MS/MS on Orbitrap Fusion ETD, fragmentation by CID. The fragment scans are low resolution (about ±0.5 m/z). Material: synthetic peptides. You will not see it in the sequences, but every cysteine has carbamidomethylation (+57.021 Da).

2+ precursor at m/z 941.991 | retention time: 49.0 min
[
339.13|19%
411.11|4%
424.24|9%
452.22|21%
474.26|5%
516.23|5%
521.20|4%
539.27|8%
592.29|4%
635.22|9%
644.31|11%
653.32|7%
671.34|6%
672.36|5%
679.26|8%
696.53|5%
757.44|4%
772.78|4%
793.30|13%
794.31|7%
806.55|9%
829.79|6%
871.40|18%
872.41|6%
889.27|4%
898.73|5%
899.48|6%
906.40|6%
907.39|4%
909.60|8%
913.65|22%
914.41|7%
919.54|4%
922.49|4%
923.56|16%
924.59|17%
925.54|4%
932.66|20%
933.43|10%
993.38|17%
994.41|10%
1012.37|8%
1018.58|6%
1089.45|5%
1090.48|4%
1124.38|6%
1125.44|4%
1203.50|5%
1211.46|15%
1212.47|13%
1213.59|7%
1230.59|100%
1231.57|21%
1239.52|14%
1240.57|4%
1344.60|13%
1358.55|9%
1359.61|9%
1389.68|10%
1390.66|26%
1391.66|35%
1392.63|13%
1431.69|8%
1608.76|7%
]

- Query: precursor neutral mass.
  It comes to 1881.967 Da, via (m/z − 1.00728) × 2.

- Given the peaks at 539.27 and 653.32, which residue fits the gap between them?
  A gap of 114.05 fits asparagine (N), residue mass 114.04.

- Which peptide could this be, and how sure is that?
  [-17.0265]-QLNLSNPDFNIQQLQK
P(correct): 0.99

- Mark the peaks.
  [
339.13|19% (b3)
411.11|4% (unassigned)
424.24|9% (a4)
452.22|21% (b4)
474.26|5% (unassigned)
516.23|5% (y4)
521.20|4% (b5-H2O)
539.27|8% (b5)
592.29|4% (unassigned)
635.22|9% (b6-H2O)
644.31|11% (y5)
653.32|7% (b6)
671.34|6% (unassigned)
672.36|5% (unassigned)
679.26|8% (unassigned)
696.53|5% (unassigned)
757.44|4% (y6)
772.78|4% (y13^2)
793.30|13% (unassigned)
794.31|7% (unassigned)
806.55|9% (unassigned)
829.79|6% (y14^2)
871.40|18% (y7)
872.41|6% (y7 M+1)
889.27|4% (unassigned)
898.73|5% (unassigned)
899.48|6% (unassigned)
906.40|6% (unassigned)
907.39|4% (unassigned)
909.60|8% (unassigned)
913.65|22% (unassigned)
914.41|7% (unassigned)
919.54|4% (unassigned)
922.49|4% (unassigned)
923.56|16% (unassigned)
924.59|17% (unassigned)
925.54|4% (unassigned)
932.66|20% (unassigned)
933.43|10% (unassigned)
993.38|17% (unassigned)
994.41|10% (unassigned)
1012.37|8% (b9)
1018.58|6% (y8)
1089.45|5% (unassigned)
1090.48|4% (unassigned)
1124.38|6% (unassigned)
1125.44|4% (unassigned)
1203.50|5% (unassigned)
1211.46|15% (unassigned)
1212.47|13% (unassigned)
1213.59|7% (unassigned)
1230.59|100% (y10)
1231.57|21% (y10 M+1)
1239.52|14% (b11)
1240.57|4% (b11 M+1)
1344.60|13% (y11)
1358.55|9% (unassigned)
1359.61|9% (unassigned)
1389.68|10% (unassigned)
1390.66|26% (unassigned)
1391.66|35% (unassigned)
1392.63|13% (unassigned)
1431.69|8% (y12)
1608.76|7% (b14)
]